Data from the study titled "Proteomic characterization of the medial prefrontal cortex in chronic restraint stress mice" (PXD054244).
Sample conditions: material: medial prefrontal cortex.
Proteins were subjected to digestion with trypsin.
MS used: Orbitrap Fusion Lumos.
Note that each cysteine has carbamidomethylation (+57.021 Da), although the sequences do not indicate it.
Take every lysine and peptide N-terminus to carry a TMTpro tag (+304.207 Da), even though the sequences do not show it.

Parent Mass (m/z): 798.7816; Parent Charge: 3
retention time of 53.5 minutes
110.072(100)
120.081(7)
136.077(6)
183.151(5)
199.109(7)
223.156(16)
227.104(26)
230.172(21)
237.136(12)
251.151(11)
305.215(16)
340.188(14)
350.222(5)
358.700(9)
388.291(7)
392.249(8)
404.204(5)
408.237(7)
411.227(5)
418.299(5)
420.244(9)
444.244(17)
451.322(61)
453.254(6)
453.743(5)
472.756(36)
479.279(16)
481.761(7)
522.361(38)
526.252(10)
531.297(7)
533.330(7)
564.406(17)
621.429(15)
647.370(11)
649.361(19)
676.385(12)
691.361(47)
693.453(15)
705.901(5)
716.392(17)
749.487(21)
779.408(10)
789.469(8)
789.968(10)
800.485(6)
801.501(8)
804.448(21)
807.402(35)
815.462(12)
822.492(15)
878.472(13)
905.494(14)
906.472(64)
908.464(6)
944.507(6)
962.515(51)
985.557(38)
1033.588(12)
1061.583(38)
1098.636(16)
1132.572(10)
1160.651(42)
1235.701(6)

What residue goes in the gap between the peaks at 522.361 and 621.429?
The residue matching the gap of 99.068 is valine (V), residue mass 99.068.

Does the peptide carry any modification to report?
No, there is none to report.

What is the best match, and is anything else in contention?
DLNCVPEIADTLGAVAK
Certainty: confident, 99%
Competing matches: none found

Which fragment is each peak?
[(906.472, "b5"), (451.322, "y1"), (522.361, "y2"), (807.402, "b4"), (749.487, "y5"), (305.215, "cleaved tag"), (621.429, "y3"), (340.188, "int PEI"), (878.472, "a5"), (647.370, "b3"), (1132.572, "b7"), (526.252, "int PEIAD"), (779.408, "a4"), (420.244, "b1"), (392.249, "a1"), (533.330, "b2"), (411.227, "int PEIA")]
Likely co-fragmented peptide: SSPDLTGVVHIYEELK [z=3] - b2 479.279, y2 564.406, b4 691.361, y3 693.453, b5 804.448, y4 822.492, b6 905.494, b7 962.515, y5 985.557, b8 1061.583, y6 1098.636, b9 1160.651, y7 1235.701